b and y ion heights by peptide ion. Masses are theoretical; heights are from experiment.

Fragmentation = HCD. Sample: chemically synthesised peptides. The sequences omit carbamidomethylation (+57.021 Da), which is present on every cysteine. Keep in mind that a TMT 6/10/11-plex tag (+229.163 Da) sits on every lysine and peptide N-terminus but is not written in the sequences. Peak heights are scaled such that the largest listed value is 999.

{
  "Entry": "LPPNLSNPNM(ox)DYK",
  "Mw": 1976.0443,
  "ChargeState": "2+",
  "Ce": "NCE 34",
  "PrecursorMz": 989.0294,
  "mass": [343.254, 376.276, 440.307, 506.752, 539.339, 651.403, 654.366, 764.487, 769.380, 801.401, 817.906, 851.519, 915.444, 965.562, 1012.497, 1126.540, 1176.657, 1213.572, 1326.656, 1438.720, 1537.752, 1634.805],
  "int": [999, 141, 102, 26, 461, 51, 64, 38, 64, 26, 909, 51, 13, 115, 166, 26, 13, 38, 13, 13, 13, 51],
  "assignment": ["b_1", "y_1", "b_2", "y_6++", "y_2", "b_4", "y_3", "b_5", "y_11++", "y_4", "y_12++", "b_6", "y_5", "b_7", "y_6", "y_7", "b_9", "y_8", "y_9", "b_11", "y_11", "y_12"]
}

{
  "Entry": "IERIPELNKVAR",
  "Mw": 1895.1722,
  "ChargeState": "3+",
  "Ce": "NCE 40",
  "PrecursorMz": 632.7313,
  "mass": [175.119, 246.156, 314.703, 343.254, 345.224, 408.766, 465.308, 472.297, 484.292, 578.356, 628.398, 634.898, 702.482, 712.949, 741.482, 776.485, 777.470, 816.525, 826.019, 861.538, 929.609, 967.577, 1155.705, 1268.789],
  "int": [999, 82, 515, 258, 41, 31, 340, 258, 134, 247, 134, 175, 62, 165, 41, 144, 113, 51, 155, 649, 93, 93, 247, 62],
  "assignment": ["y_1", "y_2", "b_3++", "b_1", "y_3", "y_5++", "y_6++", "b_2", "b_6++", "y_8++", "b_3", "y_9++", "y_4", "y_10++", "b_4", "b_9++", "y_11++", "y_5", "b_10++", "b_11++", "y_6", "b_6", "y_8", "y_9"]
}

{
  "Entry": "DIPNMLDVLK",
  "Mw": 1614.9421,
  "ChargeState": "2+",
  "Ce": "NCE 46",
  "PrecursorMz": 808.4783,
  "mass": [345.197, 376.276, 458.281, 489.360, 555.334, 588.428, 669.377, 703.455, 800.417, 1028.528],
  "int": [999, 180, 150, 80, 10, 50, 50, 20, 20, 20],
  "assignment": ["b_1", "y_1", "b_2", "y_2", "b_3", "y_3", "b_4", "y_4", "b_5", "b_7"]
}

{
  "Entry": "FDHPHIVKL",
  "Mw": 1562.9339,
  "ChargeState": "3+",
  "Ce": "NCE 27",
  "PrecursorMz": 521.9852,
  "mass": [132.102, 315.166, 363.692, 419.789, 432.222, 468.316, 488.764, 489.360, 492.266, 536.845, 538.298, 588.428, 629.324, 701.512, 838.571],
  "int": [10, 50, 20, 130, 579, 999, 340, 210, 509, 310, 130, 519, 709, 340, 90],
  "assignment": ["y_1", "b_3++", "b_4++", "y_5++", "b_5++", "y_6++", "b_6++", "y_2", "b_2", "y_7++", "b_7++", "y_3", "b_3", "y_4", "y_5"]
}

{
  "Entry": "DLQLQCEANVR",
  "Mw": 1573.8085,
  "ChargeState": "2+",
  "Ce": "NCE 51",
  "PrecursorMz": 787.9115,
  "mass": [175.119, 274.187, 345.197, 388.230, 458.281, 459.267, 586.340, 588.310, 699.424, 748.341, 827.482],
  "int": [360, 60, 999, 20, 420, 100, 649, 20, 130, 10, 50],
  "assignment": ["y_1", "y_2", "b_1", "y_3", "b_2", "y_4", "b_3", "y_5", "b_4", "y_6", "b_5"]
}